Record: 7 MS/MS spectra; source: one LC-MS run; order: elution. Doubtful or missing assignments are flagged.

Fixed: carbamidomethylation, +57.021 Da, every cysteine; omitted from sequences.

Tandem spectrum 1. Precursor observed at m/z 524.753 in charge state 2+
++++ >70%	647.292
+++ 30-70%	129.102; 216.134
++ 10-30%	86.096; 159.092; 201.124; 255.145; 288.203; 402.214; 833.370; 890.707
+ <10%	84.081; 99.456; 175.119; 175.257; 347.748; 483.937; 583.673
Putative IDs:
  SKWPGCTGR, probable, 90%
Intensity explained: 52%
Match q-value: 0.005
Observed mass: 1047.491 Da
Interpreted peaks:
- imm K-17, 84.081
- imm W, 159.092
- y1, 175.119
- b2, 216.134
- b3, 402.214
- y6, 647.292
- y7, 833.370

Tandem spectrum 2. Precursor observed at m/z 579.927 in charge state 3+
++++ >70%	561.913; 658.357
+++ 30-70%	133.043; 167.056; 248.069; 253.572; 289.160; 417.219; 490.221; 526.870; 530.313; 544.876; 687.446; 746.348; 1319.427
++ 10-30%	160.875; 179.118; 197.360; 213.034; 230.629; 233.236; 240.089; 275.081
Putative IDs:
  SCCNSKDDLQLQNR, probable, 90%
Intensity explained: 26%
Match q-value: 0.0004
Observed mass: 1736.759 Da
Interpreted peaks:
- imm C(cam), 133.043
- b2, 248.069
- y2, 289.160
- y3, 417.219
- y5, 658.357

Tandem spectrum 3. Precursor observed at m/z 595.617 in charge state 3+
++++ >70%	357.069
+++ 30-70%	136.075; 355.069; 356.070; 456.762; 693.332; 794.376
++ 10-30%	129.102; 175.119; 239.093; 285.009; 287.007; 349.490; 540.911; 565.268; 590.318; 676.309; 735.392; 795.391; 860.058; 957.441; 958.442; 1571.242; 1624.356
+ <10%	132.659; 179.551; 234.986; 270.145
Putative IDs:
  QNCKPTVYTQNFER, probable, 90%
Intensity explained: 33%
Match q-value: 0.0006
Observed mass: 1783.829 Da
Interpreted peaks:
- imm Y, 136.075
- y1, 175.119
- y4, 565.268
- y5-17, 676.309
- y5, 693.332
- y6, 794.376
- y7, 957.441
- y7 iso1, 958.442

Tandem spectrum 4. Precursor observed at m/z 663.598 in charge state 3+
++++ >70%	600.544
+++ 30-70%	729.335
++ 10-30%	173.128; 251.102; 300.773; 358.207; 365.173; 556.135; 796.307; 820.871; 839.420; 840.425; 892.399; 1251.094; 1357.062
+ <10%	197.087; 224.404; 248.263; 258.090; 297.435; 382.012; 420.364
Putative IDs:
  DYCDENATQYPCNPNK, uncertain, 60%
Observed mass: 1987.772 Da
Interpreted peaks:
- a2, 251.102
- y3, 358.207
- y6^2, 365.173
- y6, 729.335
- y7, 892.399

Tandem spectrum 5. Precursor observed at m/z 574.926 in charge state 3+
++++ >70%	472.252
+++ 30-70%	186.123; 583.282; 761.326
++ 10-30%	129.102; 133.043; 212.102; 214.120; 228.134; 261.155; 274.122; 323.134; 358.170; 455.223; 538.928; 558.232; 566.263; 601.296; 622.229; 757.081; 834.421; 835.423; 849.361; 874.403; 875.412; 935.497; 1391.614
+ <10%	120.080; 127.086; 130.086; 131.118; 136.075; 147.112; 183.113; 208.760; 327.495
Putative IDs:
  [+42.0106]-MEDKIQSDDFTSHK, uncertain, 60%
Observed mass: 1721.756 Da
Interpreted peaks:
- imm F, 120.080
- y1-18, 129.102
- y1-17, 130.086
- y1, 147.112
- y4-17, 455.223
- y4, 472.252
- y7, 849.361
- b7, 874.403
- b7 iso1, 875.412

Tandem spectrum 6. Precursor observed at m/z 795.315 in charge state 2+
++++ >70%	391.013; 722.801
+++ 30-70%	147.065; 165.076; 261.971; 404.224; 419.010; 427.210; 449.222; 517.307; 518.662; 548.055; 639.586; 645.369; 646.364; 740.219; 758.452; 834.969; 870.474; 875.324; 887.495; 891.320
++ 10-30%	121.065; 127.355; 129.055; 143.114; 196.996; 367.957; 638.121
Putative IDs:
  GHCYWCGNQDHR, uncertain, 55%
Observed mass: 1588.615 Da
Interpreted peaks:
- y3, 427.210

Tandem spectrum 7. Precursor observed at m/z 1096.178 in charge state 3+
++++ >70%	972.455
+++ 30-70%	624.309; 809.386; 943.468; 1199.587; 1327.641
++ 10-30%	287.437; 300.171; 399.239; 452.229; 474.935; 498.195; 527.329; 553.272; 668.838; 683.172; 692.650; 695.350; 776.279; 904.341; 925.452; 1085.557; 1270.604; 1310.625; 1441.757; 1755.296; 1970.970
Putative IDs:
  IWVAETGWPNNGDYDQIGANIYNAATYNR, probable, 90%
Intensity explained: 76%
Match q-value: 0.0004
Observed mass: 3285.512 Da
Interpreted peaks:
- b2, 300.171
- b3, 399.239
- y3, 452.229
- internal PNNGD, 498.195
- y4, 553.272
- y5, 624.309
- y6, 695.350
- y7, 809.386
- b8-18, 925.452
- b8, 943.468
- y8, 972.455
- y9, 1085.557
- y10, 1199.587
- y11, 1270.604
- y12-17, 1310.625
- y12, 1327.641

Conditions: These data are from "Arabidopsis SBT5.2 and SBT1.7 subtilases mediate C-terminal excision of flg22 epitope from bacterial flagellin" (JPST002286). Apoplastic fluid or o-chlorophenol-extracted culture medium proteins (or gel pieces) reduced with TCEP, alkylated, Lys-C/trypsin digested, C18 desalted; flagellin digests extracted without trypsin. Nano-LC C18, Q Exactive DDA, HCD top10. Sample conditions: organism: Arabidopsis thaliana; strain: Columbia; material: native 2D gel piece of submerged culture medium; genotype: wild type; medium: B5 liquid medium with 1% sucrose; extract: in-gel Lys-C/trypsin digest. Protease for the digest: trypsin. Fragmentation by HCD; spectra measured on Q Exactive.